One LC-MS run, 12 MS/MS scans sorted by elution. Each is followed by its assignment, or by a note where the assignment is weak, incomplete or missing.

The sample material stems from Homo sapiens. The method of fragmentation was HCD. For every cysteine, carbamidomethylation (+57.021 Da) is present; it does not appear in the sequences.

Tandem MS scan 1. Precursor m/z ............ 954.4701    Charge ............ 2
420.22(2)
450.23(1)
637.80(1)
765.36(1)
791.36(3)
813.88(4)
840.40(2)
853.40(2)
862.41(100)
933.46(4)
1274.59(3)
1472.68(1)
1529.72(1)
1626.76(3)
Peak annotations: 420.22 is y4, 933.46 is y9, 1274.59 is y12 +PED, 637.80 is y12(2+), 1472.68 is y14 +PT, 1529.72 is y15 +G, 765.36 is y15(2+), 1626.76 is y16 +P, 813.88 is y16(2+), 862.41 is y17(2+) +P, 853.40 is y17-H2O(2+), 450.23 is internal PPGPT
Shortlist:
- ALPPGPTPEDSPSLETGSR, 0.90
Monoisotopic mass: 1906.9272 Da | Intensity explained: 96% | Cleavages seen: 7 of 18 | Residues the ladder does not order: A1-L2, P6-T7, P8-D10, S11-E15, T16-R19

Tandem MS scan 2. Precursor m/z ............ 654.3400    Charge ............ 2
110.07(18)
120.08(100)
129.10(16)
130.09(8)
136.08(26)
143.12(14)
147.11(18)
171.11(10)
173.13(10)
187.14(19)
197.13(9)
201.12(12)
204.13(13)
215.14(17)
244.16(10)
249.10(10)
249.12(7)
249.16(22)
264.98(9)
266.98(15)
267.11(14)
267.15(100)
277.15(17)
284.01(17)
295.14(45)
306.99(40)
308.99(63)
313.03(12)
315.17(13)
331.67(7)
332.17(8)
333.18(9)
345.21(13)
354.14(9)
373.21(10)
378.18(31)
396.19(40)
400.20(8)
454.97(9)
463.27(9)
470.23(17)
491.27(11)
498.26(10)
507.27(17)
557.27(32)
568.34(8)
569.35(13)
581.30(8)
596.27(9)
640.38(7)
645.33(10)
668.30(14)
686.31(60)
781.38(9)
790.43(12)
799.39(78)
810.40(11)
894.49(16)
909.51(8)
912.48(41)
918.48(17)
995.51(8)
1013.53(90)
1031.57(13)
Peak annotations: 147.11 is y1 +K, 204.13 is y2 +G, 333.18 is y3 +E, 470.23 is y4 +H, 557.27 is y5 +S, 686.31 is y6 +E, 799.39 is y7 +I, 400.20 is y7(2+), 912.48 is y8 +L, 1013.53 is y9 +T, 507.27 is y9(2+), 295.14 is b2 +FF, 396.19 is b3 +T, 129.10 is y1-H2O, 130.09 is y1-NH3, 315.17 is y3-H2O, 668.30 is y6-H2O, 781.38 is y7-H2O, 995.51 is y9-H2O, 498.26 is y9-H2O(2+), 378.18 is b3-H2O, 491.27 is b4-H2O, 267.15 is a2, 645.33 is p-H2O(2+), 187.14 is internal TL-CO, 197.13 is internal TL-H2O, 215.14 is internal TL, 249.10 is internal HE-H2O, 249.12 is internal FT, 267.11 is internal HE, 354.14 is internal ESH, 110.07 is imm. H, 120.08 is imm. F
Shortlist:
- FFTLIESHEGK, 0.90
Monoisotopic mass: 1306.6558 Da | Intensity explained: 66% | Cleavages seen: 9 of 10 | Residues the ladder does not order: none

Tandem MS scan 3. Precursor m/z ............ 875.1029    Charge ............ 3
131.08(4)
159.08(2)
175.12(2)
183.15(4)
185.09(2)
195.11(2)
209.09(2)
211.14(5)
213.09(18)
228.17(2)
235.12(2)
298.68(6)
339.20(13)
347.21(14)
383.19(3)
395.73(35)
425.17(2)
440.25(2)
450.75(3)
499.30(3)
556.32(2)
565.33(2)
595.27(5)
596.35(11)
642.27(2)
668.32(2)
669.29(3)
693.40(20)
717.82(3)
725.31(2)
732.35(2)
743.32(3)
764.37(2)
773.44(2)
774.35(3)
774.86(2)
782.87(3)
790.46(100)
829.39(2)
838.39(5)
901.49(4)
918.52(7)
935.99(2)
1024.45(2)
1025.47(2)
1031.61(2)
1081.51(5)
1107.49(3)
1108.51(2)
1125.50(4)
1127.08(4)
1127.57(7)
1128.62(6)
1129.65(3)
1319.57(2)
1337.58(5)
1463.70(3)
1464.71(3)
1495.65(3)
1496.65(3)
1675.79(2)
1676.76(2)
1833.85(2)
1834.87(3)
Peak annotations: 175.12 is y1 +R, 499.30 is y4 +PVQ, 596.35 is y5 +P, 298.68 is y5(2+), 693.40 is y6 +P, 347.21 is y6(2+), 790.46 is y7 +P, 395.73 is y7(2+), 918.52 is y8 +Q, 1031.61 is y9 +L, 935.99 is y16(2+), 1127.08 is y20(2+), 159.08 is b2 +SA, 1495.65 is b14, 1833.85 is b17 +PLQ, 773.44 is y7-NH3, 901.49 is y8-NH3, 556.32 is y10-NH3(2+), 131.08 is a2, 183.15 is internal LP-CO, 185.09 is internal PD-CO, 195.11 is internal PP, 211.14 is internal LP, 213.09 is internal PD, 235.12 is internal PH, 339.20 is internal PLQ, 383.19 is internal PDGL, 425.17 is internal PDPD, 440.25 is internal TPLQ, 595.27 is internal PDPDGL, 642.27 is internal PHFME, 743.32 is internal PHFMET, 1127.57 is y20(2+) isotope, 1496.65 is b14 isotope, 1834.87 is b17 isotope
Shortlist:
- SAPDPDGLPHFMETPLQPPPPVQR, 0.90
Monoisotopic mass: 2622.2901 Da | Intensity explained: 79% | Cleavages seen: 11 of 23 | Residues the ladder does not order: S1-A2, P3-D4, P5-L8, P9-T14, P21-Q23

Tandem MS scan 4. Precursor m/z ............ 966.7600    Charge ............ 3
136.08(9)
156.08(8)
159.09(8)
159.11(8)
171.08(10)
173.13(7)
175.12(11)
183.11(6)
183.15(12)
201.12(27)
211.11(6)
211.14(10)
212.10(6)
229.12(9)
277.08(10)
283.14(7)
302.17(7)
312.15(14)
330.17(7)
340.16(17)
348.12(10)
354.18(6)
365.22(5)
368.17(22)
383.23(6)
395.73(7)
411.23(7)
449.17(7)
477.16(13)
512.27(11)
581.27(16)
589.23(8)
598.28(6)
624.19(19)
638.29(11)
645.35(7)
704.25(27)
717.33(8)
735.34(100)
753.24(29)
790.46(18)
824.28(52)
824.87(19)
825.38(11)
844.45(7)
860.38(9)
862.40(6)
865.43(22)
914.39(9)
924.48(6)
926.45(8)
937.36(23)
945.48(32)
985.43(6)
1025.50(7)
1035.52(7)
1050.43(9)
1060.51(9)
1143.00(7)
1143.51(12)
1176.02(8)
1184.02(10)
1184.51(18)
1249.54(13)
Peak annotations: 156.08 is y1 +H, 340.16 is y3 +PS, 581.27 is y6 +PGS, 638.29 is y7 +G, 735.34 is y8 +P, 368.17 is y8(2+), 945.48 is y10 +PL, 1060.51 is y11 +D, 824.87 is y17(2+), 860.38 is y18(2+) +A, 717.33 is y8-H2O, 477.16 is b4-NH3, 212.10 is internal GPG, 348.12 is internal SME, 354.18 is internal QAPG, 365.22 is internal PLPG, 589.23 is internal PGSSME, 136.08 is imm. Y
Shortlist:
- QSDYMEALLQAPGSSMEDPLPGPGSPSH, 0.90
Monoisotopic mass: 2897.2848 Da | Intensity explained: 36% | Cleavages seen: 9 of 27 | Residues the ladder does not order: Q1-Q10, P12-E17, P19-L20, P23-S25, P26-S27

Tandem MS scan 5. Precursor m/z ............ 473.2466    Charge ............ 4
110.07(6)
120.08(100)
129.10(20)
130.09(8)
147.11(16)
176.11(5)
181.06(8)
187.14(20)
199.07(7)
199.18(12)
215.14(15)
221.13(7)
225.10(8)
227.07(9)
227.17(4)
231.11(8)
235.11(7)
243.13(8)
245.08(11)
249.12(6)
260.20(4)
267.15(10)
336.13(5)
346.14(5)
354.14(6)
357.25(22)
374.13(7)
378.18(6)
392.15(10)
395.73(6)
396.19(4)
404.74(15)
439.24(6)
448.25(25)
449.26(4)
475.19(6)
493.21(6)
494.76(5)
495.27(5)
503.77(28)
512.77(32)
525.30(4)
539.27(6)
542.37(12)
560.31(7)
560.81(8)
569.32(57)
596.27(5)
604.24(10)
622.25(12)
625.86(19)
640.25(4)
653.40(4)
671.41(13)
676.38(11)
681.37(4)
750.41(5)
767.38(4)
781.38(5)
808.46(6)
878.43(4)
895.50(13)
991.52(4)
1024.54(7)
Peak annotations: 147.11 is y1 +K, 260.20 is y2 +L, 357.25 is y3 +P, 542.37 is y5 +GK, 671.41 is y6 +E, 808.46 is y7 +H, 404.74 is y7(2+), 895.50 is y8 +S, 448.25 is y8(2+), 1024.54 is y9 +E, 512.77 is y9(2+), 569.32 is y10(2+) +I, 625.86 is y11(2+) +L, 676.38 is y12(2+) +T, 245.08 is b2 +ED, 392.15 is b3 +F, 640.25 is b5 +FT, 129.10 is y1-H2O, 130.09 is y1-NH3, 653.40 is y6-H2O, 395.73 is y7-H2O(2+), 439.24 is y8-H2O(2+), 503.77 is y9-H2O(2+), 560.31 is y10-H2O(2+), 227.07 is b2-H2O, 374.13 is b3-H2O, 622.25 is b5-H2O, 187.14 is internal TL-CO, 199.18 is internal LI-CO, 215.14 is internal TL, 221.13 is internal FT-CO, 225.10 is internal SH, 227.17 is internal LI, 231.11 is internal FT-H2O, 243.13 is internal IE, 249.12 is internal FT, 336.13 is internal ESH-H2O, 354.14 is internal ESH, 378.18 is internal FFT-H2O, 396.19 is internal FFT, 110.07 is imm. H, 120.08 is imm. F, 560.81 is y10-H2O(2+) isotope
Shortlist:
- EDFFTLIESHEGKPLK, 0.99
Monoisotopic mass: 1888.9571 Da | Intensity explained: 84% | Cleavages seen: 13 of 15 | Residues the ladder does not order: E1-D2, G12-K13

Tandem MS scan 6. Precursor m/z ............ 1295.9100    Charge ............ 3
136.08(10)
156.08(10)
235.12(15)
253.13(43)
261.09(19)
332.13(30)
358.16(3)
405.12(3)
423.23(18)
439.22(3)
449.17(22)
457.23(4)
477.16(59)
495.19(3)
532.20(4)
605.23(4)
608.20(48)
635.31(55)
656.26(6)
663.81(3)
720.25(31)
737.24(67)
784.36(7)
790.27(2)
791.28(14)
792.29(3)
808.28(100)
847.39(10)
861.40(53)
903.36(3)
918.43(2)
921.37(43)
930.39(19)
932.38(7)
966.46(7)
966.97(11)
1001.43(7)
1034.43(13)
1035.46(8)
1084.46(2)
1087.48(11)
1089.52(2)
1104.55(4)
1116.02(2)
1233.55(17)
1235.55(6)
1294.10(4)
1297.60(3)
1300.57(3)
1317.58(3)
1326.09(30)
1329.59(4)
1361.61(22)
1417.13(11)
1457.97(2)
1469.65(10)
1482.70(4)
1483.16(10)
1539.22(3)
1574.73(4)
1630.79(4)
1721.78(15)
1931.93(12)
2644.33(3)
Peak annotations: 156.08 is y1 +H, 253.13 is y2 +P, 423.23 is y4 +GL, 635.31 is y6 +PD, 847.39 is y8 +PD, 918.43 is y9 +A, 663.81 is y13(2+), 784.36 is y16(2+) +PGS, 1721.78 is y18 +PG, 861.40 is y18(2+), 1931.93 is y20 +PL, 966.46 is y20(2+), 235.12 is y2-H2O, 477.16 is b4-H2O, 608.20 is b5-H2O, 737.24 is b6-H2O, 808.28 is b7-H2O, 921.37 is b8-H2O, 1233.55 is b11-H2O, 261.09 is internal ME, 332.13 is internal MEA, 495.19 is internal YMEA, 136.08 is imm. Y, 966.97 is y20(2+) isotope
Shortlist:
- Q(deam)SDYMEALLQAPGSSMEDPLPGPGSPSHSAPDPDGLPH, 0.85
- anything else, 0.15
Monoisotopic mass: 3884.7145 Da | Intensity explained: 68% | Cleavages seen: 10 of 37 | Residues the ladder does not order: Q1-D18, P19-L20, P21-G22, P23-S25, P26-S29, P31-D32, P33-D34, G35-L36

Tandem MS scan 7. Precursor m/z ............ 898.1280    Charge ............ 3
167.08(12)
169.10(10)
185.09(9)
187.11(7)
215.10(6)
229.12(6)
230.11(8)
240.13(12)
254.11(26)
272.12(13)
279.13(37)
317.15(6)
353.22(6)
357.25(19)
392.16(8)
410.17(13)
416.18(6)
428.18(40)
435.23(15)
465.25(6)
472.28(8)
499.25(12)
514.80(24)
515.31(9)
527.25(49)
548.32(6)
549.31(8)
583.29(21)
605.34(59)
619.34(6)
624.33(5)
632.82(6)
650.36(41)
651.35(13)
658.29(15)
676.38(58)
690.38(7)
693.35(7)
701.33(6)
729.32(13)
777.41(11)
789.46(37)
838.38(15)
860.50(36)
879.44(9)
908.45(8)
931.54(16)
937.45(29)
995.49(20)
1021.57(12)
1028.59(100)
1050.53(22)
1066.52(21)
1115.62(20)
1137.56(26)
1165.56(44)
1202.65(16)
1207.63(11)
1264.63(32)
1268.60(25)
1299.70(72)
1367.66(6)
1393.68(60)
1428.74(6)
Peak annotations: 279.13 is y2 +PY, 435.23 is y3 +R, 548.32 is y4 +L, 605.34 is y5 +G, 676.38 is y6 +A, 789.46 is y7 +L, 860.50 is y8 +A, 931.54 is y9 +A, 1028.59 is y10 +P, 514.80 is y10(2+), 1115.62 is y11 +S, 1202.65 is y12 +S, 1299.70 is y13 +P, 650.36 is y13(2+), 1428.74 is y14 +E, 416.18 is b4, 701.33 is b6 +VW, 838.38 is b7 +H, 937.45 is b8 +V, 1050.53 is b9 +L, 1165.56 is b10 +D, 583.29 is b10(2+), 1264.63 is b11 +V, 632.82 is b11(2+), 1393.68 is b12 +E, 1207.63 is b23(2+), 549.31 is y11-H2O(2+), 1137.56 is a10, 167.08 is internal PS-H2O, 169.10 is internal PA, 185.09 is internal PS, 187.11 is internal DV-CO, 215.10 is internal DV, 229.12 is internal LD, 240.13 is internal PAA, 254.11 is internal PSS-H2O, 272.12 is internal PSS, 353.22 is internal PAAL, 465.25 is internal HVLD
Shortlist:
- ASEQVWHVLDVEPSSPAALAGLRPY, 0.99
Monoisotopic mass: 2691.3657 Da | Intensity explained: 73% | Cleavages seen: 19 of 24 | Residues the ladder does not order: A1-Q4, V5-W6, P24-Y25

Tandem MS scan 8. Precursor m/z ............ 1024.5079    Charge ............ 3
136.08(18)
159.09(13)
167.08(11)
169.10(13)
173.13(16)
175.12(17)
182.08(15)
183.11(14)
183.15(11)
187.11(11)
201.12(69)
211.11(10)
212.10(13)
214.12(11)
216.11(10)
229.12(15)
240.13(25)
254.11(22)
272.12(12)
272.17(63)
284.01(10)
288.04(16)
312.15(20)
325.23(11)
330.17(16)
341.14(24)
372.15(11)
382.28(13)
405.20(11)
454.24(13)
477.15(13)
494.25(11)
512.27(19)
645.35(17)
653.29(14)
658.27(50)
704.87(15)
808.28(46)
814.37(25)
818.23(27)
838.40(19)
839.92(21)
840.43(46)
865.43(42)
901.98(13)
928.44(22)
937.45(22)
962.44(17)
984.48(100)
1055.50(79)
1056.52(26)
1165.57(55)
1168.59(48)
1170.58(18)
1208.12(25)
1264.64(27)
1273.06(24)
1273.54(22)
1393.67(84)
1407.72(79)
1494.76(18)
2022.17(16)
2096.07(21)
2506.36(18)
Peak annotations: 182.08 is y1 +Y, 658.27 is y5, 814.37 is y6 +R, 984.48 is y8 +GL, 1055.50 is y9 +A, 1168.59 is y10 +L, 1407.72 is y13 +PAA, 1494.76 is y14 +S, 839.92 is y16(2+) +PS, 937.45 is b8, 1165.57 is b10 +LD, 1264.64 is b11 +V, 1393.67 is b12 +E, 240.13 is internal PAA, 254.11 is internal PSS-H2O, 272.12 is internal PSS, 136.08 is imm. Y, 159.09 is imm. W
Shortlist:
- ASEQVWHVLDVEPSSPAALAGLRPYTDY, 0.90
Monoisotopic mass: 3070.5036 Da | Intensity explained: 44% | Cleavages seen: 12 of 27 | Residues the ladder does not order: A1-V8, L9-D10, P13-S14, P16-A18, G21-L22, P24-D27

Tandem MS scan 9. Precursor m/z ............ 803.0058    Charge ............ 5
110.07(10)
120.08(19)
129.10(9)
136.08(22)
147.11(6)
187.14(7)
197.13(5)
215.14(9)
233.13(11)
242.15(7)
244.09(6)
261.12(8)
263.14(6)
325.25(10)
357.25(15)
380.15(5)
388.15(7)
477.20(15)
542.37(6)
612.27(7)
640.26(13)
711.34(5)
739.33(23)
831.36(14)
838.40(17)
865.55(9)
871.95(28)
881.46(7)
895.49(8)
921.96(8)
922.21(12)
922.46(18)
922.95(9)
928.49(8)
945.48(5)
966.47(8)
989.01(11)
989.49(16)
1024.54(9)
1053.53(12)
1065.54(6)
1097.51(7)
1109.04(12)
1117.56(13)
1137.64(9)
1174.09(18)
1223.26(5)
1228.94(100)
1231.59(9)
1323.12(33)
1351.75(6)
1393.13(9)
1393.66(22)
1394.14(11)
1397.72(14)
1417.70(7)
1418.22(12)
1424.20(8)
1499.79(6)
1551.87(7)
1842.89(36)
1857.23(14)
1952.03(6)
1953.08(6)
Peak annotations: 147.11 is y1 +K, 357.25 is y3 +PL, 542.37 is y5 +GK, 895.49 is y8 +SHE, 1024.54 is y9 +E, 1137.64 is y10 +I, 1351.75 is y12 +TL, 945.48 is y16(2+), 989.01 is y17(2+) +S, 1053.53 is y18(2+) +E, 1117.56 is y19(2+) +Q, 1174.09 is y20(2+) +L, 1424.20 is y25(2+), 1842.89 is y32(2+), 1228.94 is y32(3+), 966.47 is b8, 1065.54 is b9 +V, 129.10 is y1-H2O, 871.95 is y15-H2O(2+), 1109.04 is y19-NH3(2+), 187.14 is internal TL-CO, 197.13 is internal TL-H2O, 215.14 is internal TL, 233.13 is internal PY-CO, 242.15 is internal QI, 244.09 is internal DQ, 261.12 is internal PY, 263.14 is internal YV, 380.15 is internal YTD, 388.15 is internal GSDQ, 477.20 is internal PYTD, 640.26 is internal PYTDY, 739.33 is internal PYTDYV, 110.07 is imm. H, 120.08 is imm. F, 136.08 is imm. Y
Shortlist:
- GLRPYTDYVVGSDQILQESEDFFTLIESHEGKPLK, 0.90
Monoisotopic mass: 4009.9949 Da | Intensity explained: 62% | Cleavages seen: 16 of 34 | Residues the ladder does not order: G1-R3, P4-Y8, G11-I15, E20-F23, T24-L25, S28-E30, G31-K32, P33-L34

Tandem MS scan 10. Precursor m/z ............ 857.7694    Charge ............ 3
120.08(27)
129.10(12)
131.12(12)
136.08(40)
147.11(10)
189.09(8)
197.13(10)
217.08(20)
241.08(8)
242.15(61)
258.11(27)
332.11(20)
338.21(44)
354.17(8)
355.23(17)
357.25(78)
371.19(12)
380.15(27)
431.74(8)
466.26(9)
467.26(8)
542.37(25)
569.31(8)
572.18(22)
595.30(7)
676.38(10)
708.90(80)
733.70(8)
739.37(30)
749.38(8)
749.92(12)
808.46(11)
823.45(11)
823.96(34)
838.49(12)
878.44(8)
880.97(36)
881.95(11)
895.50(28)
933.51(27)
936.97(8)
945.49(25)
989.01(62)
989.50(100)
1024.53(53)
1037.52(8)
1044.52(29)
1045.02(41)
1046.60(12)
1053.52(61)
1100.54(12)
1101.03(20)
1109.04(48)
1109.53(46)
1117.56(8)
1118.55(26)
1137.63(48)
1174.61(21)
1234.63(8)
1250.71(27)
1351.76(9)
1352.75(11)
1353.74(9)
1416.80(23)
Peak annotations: 147.11 is y1 +K, 357.25 is y3 +PL, 542.37 is y5 +GK, 808.46 is y7 +HE, 895.50 is y8 +S, 1024.53 is y9 +E, 1137.63 is y10 +I, 569.31 is y10(2+), 1250.71 is y11 +L, 1351.76 is y12 +T, 676.38 is y12(2+), 749.92 is y13(2+) +F, 823.45 is y14(2+) +F, 880.97 is y15(2+) +D, 945.49 is y16(2+) +E, 989.01 is y17(2+) +S, 1053.52 is y18(2+) +E, 1117.56 is y19(2+) +Q, 338.21 is b3 +(pyro)-QIL, 466.26 is b4 +Q, 595.30 is b5 +E, 129.10 is y1-H2O, 936.97 is y16-NH3(2+), 1044.52 is y18-H2O(2+), 1045.02 is y18-NH3(2+), 1109.04 is y19-NH3(2+), 197.13 is a2, 189.09 is internal ES-CO, 217.08 is internal ES, 242.15 is internal LQ, 258.11 is internal QE, 332.11 is internal SED, 355.23 is internal ILQ, 371.19 is internal LQE, 120.08 is imm. F, 989.50 is y17(2+) isotope
Shortlist:
- (pyro)-QILQESEDFFTLIESHEGKPLK, 0.99
Monoisotopic mass: 2570.2904 Da | Intensity explained: 65% | Cleavages seen: 16 of 21 | Residues the ladder does not order: Q1-L3, H16-E17, G18-K19, P20-L21

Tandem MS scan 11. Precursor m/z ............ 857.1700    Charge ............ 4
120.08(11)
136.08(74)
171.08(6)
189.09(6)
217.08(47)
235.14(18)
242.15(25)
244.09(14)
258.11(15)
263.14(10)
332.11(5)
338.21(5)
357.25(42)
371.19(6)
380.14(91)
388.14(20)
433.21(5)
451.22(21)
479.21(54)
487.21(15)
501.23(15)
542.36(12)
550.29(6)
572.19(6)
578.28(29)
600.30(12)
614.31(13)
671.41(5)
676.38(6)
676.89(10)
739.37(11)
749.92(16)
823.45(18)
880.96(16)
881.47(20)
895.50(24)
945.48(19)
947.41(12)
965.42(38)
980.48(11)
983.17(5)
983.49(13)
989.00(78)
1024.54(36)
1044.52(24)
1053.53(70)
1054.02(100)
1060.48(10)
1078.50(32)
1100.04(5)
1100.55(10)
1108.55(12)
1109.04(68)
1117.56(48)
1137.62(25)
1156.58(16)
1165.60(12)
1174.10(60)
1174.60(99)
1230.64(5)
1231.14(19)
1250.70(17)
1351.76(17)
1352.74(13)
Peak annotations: 357.25 is y3 +PLK, 542.36 is y5 +GK, 671.41 is y6 +E, 895.50 is y8 +SH, 1024.54 is y9 +E, 1137.62 is y10 +I, 1250.70 is y11 +L, 1351.76 is y12 +T, 676.38 is y12(2+), 749.92 is y13(2+) +F, 823.45 is y14(2+) +F, 880.96 is y15(2+) +D, 945.48 is y16(2+) +E, 989.00 is y17(2+) +S, 1053.53 is y18(2+) +E, 1117.56 is y19(2+) +Q, 1174.10 is y20(2+) +L, 1230.64 is y21(2+) +I, 1108.55 is y29(3+), 217.08 is b2 +TD, 380.14 is b3 +Y, 479.21 is b4 +V, 578.28 is b5 +V, 965.42 is b9, 1078.50 is b10 +I, 980.48 is y17-NH3(2+), 1044.52 is y18-H2O(2+), 1109.04 is y19-NH3(2+), 947.41 is b9-H2O, 1060.48 is b10-H2O, 189.09 is a2, 451.22 is a4, 550.29 is a5, 235.14 is internal YV-CO, 242.15 is internal QI, 244.09 is internal DQ, 258.11 is internal QE, 263.14 is internal YV, 332.11 is internal SED, 371.19 is internal LQE, 388.14 is internal GSDQ, 120.08 is imm. F, 136.08 is imm. Y, 881.47 is y15(2+) isotope, 1054.02 is y18(2+) isotope, 1174.60 is y20(2+) isotope, 1231.14 is y21(2+) isotope
Shortlist:
- TDYVVGSDQILQESEDFFTLIESHEGKPLK as its M+1 isotope, 0.80
- TDYVVGSDQILQ(deam)ESEDFFTLIESHEGKPLK, 0.05

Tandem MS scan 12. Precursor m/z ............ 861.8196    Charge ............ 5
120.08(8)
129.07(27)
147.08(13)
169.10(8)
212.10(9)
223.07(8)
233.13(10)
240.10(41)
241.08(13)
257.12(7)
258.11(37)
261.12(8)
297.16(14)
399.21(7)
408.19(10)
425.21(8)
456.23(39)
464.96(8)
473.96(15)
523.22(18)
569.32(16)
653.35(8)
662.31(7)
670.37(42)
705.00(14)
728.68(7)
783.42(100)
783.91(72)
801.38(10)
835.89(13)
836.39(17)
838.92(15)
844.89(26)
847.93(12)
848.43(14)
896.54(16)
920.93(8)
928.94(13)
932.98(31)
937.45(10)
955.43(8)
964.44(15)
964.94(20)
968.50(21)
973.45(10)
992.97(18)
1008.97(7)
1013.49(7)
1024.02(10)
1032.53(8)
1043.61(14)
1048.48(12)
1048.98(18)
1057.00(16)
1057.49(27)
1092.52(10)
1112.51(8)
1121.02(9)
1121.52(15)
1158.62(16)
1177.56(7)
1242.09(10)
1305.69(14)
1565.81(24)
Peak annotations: 399.21 is y3 +HSR, 456.23 is y4 +G, 569.32 is y5 +I, 670.37 is y6 +T, 1158.62 is y10, 1305.69 is y11 +F, 653.35 is y11(2+), 1565.81 is y13 +PY, 847.93 is y14(2+) +E, 932.98 is y16(2+) +GL, 968.50 is y17(2+) +A, 1032.53 is y18(2+) +Q, 258.11 is b2 +EQ, 973.45 is b19(2+), 1057.49 is b21(2+) +PA, 1121.52 is b22(2+) +Q, 838.92 is y14-H2O(2+), 1024.02 is y18-NH3(2+), 240.10 is b2-H2O, 241.08 is b2-NH3, 408.19 is b4-H2O, 523.22 is b6-NH3, 920.93 is b18-H2O(2+), 964.44 is b19-H2O(2+), 964.94 is b19-NH3(2+), 1048.48 is b21-H2O(2+), 1048.98 is b21-NH3(2+), 1112.51 is b22-H2O(2+), 129.07 is internal AG, 169.10 is internal PA, 233.13 is internal PY-CO, 257.12 is internal QQ, 261.12 is internal PY, 297.16 is internal QPA, 425.21 is internal PAQQ, 120.08 is imm. F, 848.43 is y14(2+) isotope
Shortlist:
- EQPAGGAEGFHLHGVQENSPAQQAGLEPYFDFIITIGHSR, 0.90
Monoisotopic mass: 4304.0675 Da | Intensity explained: 57% | Cleavages seen: 14 of 39 | Residues the ladder does not order: E1-Q2, P3-S19, P20-A21, G25-L26, P28-Y29, D31-I34, H38-R40